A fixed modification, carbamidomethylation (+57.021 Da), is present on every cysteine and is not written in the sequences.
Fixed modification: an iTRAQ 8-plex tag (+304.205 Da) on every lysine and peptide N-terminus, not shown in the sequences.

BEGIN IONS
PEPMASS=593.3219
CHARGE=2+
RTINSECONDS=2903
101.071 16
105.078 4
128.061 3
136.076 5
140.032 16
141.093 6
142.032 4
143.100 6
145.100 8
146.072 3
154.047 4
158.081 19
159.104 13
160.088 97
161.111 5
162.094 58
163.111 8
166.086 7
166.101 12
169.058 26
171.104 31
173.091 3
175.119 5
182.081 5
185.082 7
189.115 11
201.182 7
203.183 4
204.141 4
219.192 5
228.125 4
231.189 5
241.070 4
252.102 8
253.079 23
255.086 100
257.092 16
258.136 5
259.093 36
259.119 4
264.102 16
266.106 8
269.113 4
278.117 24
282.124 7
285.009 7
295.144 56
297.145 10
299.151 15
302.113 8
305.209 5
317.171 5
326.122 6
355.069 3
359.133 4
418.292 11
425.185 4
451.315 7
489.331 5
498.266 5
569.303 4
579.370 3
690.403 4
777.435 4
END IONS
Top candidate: IASNSATAF
Assignment confidence: 50%
Not ruled out: another sequence or form - 50%
Neutral mass: 1184.629 Da
Fragment matches: 166.09 y1; 305.21 whole tag; 418.29 b1; 489.33 b2; 690.40 b4; 777.44 b5

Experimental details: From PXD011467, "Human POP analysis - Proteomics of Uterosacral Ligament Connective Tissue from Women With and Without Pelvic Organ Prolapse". Organism: Homo sapiens. The sample: material: uterosacral ligament connective tissue. Digestion was done with trypsin. Recorded on Q Exactive.